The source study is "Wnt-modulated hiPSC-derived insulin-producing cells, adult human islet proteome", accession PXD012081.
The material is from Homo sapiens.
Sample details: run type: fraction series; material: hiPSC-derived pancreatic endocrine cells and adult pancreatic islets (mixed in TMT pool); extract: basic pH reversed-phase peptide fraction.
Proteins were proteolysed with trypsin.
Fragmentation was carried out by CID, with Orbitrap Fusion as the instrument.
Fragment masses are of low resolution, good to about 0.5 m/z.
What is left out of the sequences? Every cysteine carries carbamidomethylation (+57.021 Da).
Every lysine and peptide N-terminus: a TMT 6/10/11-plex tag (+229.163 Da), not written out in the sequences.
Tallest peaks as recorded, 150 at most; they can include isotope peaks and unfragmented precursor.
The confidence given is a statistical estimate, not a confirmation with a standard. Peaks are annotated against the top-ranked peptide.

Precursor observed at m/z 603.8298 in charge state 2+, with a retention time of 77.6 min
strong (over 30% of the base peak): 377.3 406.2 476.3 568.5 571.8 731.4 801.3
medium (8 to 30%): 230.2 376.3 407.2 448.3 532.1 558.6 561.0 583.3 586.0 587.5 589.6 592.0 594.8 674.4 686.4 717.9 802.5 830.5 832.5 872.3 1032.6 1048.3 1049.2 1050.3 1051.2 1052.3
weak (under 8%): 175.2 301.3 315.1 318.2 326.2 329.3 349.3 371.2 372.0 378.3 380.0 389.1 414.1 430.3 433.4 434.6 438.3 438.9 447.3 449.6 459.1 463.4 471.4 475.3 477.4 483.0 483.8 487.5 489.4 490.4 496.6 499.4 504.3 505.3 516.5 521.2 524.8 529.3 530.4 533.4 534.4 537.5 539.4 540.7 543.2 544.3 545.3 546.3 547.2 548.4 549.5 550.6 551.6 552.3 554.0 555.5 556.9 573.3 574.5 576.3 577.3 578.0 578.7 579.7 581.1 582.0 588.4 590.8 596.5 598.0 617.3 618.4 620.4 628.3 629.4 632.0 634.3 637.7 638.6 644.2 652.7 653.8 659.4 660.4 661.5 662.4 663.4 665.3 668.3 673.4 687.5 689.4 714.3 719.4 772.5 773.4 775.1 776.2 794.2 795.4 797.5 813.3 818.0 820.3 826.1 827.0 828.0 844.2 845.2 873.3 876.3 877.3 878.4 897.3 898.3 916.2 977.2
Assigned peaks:
175.2,y1
406.2,y3
521.2,y4
634.3,y5
731.4,y6
830.5,y7
377.3,b1
476.3,b2
573.3,b3
686.4,b4
801.3,b5
1032.6,b7
504.3,y4-NH3
617.3,y5-NH3
349.3,a1
448.3,a2
594.8,prec-H2O²⁺
378.3,b1 M+1
407.2,y3 M+1
477.4,b2 M+1
574.5,b3 M+1
618.4,y5-NH3 M+1
687.5,b4 M+1
802.5,b5 M+1
Peptide: FVPLDACR
Est. probability: 99%
Mods: only the fixed ones
Calculated mass: 1205.6430 Da
Mass error: +1.7 ppm
Explained intensity: 39%
Bond coverage: 6 of 7
Source protein: Stonin-1 (STON1, Q9Y6Q2)
Taxon: Homo sapiens
Measured neutral mass: 1205.645 Da
Order not shown by the fragments: A6-C7